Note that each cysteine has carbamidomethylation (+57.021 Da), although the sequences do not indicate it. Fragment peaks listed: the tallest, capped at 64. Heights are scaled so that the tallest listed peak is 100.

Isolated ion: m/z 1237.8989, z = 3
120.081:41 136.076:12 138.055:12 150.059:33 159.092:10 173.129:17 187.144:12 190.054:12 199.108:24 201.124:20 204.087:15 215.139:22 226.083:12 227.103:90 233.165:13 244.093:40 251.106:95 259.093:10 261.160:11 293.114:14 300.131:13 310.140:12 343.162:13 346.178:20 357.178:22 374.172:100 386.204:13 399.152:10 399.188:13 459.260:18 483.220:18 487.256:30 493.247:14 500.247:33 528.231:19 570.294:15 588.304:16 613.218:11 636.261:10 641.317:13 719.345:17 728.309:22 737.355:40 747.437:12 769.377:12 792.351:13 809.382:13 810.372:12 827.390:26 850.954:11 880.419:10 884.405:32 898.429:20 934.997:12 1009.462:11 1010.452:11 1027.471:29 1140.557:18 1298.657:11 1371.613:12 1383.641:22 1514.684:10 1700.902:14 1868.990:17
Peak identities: 374.172 internal FPE; 251.106 y2; 227.103 internal PE; 120.081 Imm-F; 244.093 internal QD; 737.355 y6; 500.247 b5; 150.059 y1; 487.256 internal PEFL; 1027.471 b10; 827.390 b8; 199.108 internal PT; 357.178 internal LQD; 1383.641 b13; 215.139 internal TI; 898.429 b9; 346.178 y3-H2O; 201.124 b2; 528.231 internal PTEAE; 483.220 b5-NH3; 1140.557 b11; 173.129 a2; 719.345 y6-H2O; 588.304 internal PEFLT; 493.247 y4-H2O; 386.204 b4; 809.382 b8-H2O; 641.317 internal PTEAEL; 300.131 internal GQN; 399.188 internal PTEA; 233.165 internal FL-CO; 343.162 internal NEV; 187.144 internal TI-CO; 1009.462 b10-H2O; 1010.452 b10-NH3; 261.160 internal FL; 1514.684 b14; 880.419 b9-H2O
First choice: SLGQNPTEAELQDMINEVDADGNGTIDFPEFLTM
ID confidence: very likely
Alternatives: nothing close
Modifications: none
Mass error: +3.9 ppm
Cleavages seen: 12 of 33
Measured neutral mass: 3710.675 Da
Cleavage: one end was not made by the enzyme
Order not fixed by the main ion series: S1-L2, G3-Q4, P6-E8, Q12-D13, I15-F28, P29-L32

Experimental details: Cleavage enzyme: trypsin. Fragmentation by HCD; spectra measured on Orbitrap Fusion Lumos.